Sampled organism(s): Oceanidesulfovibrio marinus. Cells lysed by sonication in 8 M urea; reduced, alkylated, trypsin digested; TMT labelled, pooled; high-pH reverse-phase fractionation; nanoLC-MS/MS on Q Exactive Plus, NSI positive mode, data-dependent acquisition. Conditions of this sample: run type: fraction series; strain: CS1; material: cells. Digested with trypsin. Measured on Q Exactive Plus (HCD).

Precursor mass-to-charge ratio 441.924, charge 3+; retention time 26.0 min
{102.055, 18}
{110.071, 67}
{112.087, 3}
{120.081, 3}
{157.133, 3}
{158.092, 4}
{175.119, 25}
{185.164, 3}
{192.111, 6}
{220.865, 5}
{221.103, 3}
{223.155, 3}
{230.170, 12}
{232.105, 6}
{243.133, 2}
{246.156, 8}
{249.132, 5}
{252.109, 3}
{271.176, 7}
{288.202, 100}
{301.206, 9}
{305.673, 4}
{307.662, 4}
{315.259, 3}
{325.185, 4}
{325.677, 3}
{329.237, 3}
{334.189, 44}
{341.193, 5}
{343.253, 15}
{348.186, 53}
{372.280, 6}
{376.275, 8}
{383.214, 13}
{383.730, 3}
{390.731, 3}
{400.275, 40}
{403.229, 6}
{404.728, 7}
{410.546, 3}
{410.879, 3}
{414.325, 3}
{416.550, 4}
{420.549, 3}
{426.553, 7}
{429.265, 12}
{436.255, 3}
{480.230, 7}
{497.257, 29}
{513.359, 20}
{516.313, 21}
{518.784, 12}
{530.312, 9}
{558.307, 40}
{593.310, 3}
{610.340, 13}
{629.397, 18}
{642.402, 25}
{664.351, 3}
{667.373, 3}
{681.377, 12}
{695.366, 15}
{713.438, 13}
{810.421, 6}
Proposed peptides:
* (+229.16)-AQEHILDLR (confident, 99%)
Molecular formula: C55[13C]4H99N16[15N]O17
Calculated mass: 1322.7509 Da
Explained peaks: y2 288.202 | imm(H) 110.071 | b4++ 348.186 | b3 558.307 | y1 175.119 | y4 516.313 | y5 629.397 | imm(E) 102.055 | b4 695.366 | b7++ 518.784 | b2 429.265 | intact tag 230.170 | b1 301.206 | a3 530.312 | b5++ 404.728 | y2-NH3 271.176 | y3 403.229 | y1-NH3 158.092 | a4 667.373 | y6++ 383.730 | imm(R-NH3) 112.087